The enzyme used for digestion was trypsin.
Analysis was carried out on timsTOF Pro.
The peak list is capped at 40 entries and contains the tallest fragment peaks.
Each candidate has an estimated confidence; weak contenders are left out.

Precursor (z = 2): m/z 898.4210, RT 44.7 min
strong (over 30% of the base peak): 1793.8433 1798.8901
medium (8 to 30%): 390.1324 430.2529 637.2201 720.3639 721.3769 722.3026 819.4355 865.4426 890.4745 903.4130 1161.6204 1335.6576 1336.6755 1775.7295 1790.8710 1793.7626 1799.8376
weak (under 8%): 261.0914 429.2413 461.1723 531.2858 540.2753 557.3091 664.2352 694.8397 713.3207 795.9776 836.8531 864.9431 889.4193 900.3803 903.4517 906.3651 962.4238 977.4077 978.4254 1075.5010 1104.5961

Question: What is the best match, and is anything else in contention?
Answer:
1. MEEAC[+71.0371]GTIAVYQGPQK - 99%

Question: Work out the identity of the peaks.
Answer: 261.09 is b2, 390.13 is b3, 429.24 is y4, 461.17 is b4, 540.28 is y5-NH3, 557.31 is y5, 694.84 is y13-H2O(2+), 720.36 is y6, 819.44 is y7, 889.42 is precursor-H2O(2+), 890.47 is y8, 906.37 is b8, 977.41 is b9, 1104.60 is y10, 1161.62 is y11, 1335.66 is y12

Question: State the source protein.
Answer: Ras GTPase-activating protein 2 (RASA2, Q15283), residues 776 to 791.

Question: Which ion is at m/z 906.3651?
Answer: m/z 906.3651 corresponds to b8, i.e. the first 8 residues (MEEACGTI), charge 1+.

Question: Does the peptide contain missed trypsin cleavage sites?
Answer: It has none.

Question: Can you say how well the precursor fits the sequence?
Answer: The calculated m/z is 898.4213, so the error is -0.3 ppm.